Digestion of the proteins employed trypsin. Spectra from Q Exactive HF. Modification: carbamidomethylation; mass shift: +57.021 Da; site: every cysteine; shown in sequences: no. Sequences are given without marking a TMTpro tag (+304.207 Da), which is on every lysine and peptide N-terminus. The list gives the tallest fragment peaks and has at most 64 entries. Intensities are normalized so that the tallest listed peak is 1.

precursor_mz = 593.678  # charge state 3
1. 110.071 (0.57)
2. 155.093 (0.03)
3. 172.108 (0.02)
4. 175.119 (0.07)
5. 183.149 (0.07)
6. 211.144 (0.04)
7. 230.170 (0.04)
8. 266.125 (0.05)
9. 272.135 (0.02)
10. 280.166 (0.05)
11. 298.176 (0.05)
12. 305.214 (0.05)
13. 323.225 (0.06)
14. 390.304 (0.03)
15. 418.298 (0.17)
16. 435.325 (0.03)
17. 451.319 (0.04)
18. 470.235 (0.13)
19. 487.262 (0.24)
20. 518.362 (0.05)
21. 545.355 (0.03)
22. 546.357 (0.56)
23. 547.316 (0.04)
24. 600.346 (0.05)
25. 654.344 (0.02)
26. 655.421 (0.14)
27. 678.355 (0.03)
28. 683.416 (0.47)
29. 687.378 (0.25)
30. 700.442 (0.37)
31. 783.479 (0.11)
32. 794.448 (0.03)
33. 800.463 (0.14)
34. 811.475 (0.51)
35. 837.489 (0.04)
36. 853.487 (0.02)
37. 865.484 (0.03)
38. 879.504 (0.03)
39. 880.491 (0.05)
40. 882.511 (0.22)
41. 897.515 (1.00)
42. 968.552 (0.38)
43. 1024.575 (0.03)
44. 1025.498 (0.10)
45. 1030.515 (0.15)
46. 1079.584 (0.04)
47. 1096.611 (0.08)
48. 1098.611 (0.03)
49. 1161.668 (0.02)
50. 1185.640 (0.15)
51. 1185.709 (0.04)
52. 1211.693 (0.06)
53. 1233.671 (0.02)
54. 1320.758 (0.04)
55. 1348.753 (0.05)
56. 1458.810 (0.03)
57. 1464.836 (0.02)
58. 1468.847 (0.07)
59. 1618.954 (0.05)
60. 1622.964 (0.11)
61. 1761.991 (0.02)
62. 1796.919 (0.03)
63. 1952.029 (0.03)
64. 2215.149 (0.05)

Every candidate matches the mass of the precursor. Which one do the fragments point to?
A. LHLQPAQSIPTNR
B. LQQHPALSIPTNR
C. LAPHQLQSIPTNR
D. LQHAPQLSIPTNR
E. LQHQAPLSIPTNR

E
Series b and y, matched ions: 5 for A, 10 for B, 5 for C, 10 for D and 14 for E.

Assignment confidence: secure, 99%
Fragment matches: 110.071 [H immonium], 175.119 [y1], 183.149 [internal-PL-CO], 211.144 [internal-PL], 266.125 [internal-QH], 272.135 [y2-NH3], 280.166 [internal-PLS-H2O], 298.176 [internal-PLS], 305.214 [cleaved tag], 390.304 [a1], 418.298 [b1], 470.235 [y4-NH3], 487.262 [y4], 518.362 [a2], 546.357 [b2], 600.346 [y5], 655.421 [a3], 683.416 [b3], 687.378 [y6], 783.479 [a4], 794.448 [b4-NH3], 800.463 [y7], 811.475 [b4], 865.484 [b5-NH3], 879.504 [y8-H2O], 880.491 [y8-NH3], 882.511 [b5], 897.515 [y8], 968.552 [y9], 1079.584 [y10-NH3], 1096.611 [y10], 1161.668 [b8-H2O], 1233.671 [y11]